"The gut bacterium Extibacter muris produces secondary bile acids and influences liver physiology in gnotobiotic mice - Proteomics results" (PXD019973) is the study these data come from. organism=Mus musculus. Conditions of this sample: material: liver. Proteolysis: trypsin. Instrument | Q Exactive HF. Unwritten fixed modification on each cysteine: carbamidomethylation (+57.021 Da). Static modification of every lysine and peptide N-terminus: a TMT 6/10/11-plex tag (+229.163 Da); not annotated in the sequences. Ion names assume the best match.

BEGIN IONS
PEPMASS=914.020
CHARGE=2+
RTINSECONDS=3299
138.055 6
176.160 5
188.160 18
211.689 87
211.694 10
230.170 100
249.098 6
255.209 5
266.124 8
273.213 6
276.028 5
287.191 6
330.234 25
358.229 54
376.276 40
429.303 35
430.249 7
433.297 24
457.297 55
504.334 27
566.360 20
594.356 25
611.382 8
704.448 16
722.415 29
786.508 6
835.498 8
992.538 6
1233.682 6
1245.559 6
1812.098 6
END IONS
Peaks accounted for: 376.276: y1; 433.297: y2; 504.334: y3; 704.448: y5; 992.538: y7; 1233.682: y9; 287.191: b1; 358.229: b2; 457.297: b3; 594.356: b4; 722.415: b5; 835.498: b6; 330.234: a2; 429.303: a3; 566.360: a4; 266.124: internal HQ; 230.170: intact tag
Ranked matches:
1. GAVHQLCQSLAGK (high, 99%)
Molecular formula: C73[13C]8H137N21[15N]2O22S
Calculated mass: 1826.0238 Da
Explained intensity: 73%
Cleavages seen: 10 of 12
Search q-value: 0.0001
Source protein: Dihydropteridine reductase (Qdpr, Q8BVI4)
Protein positions: 152-164
Species: Mus musculus
Order not shown by the fragments: C7-Q8, S9-L10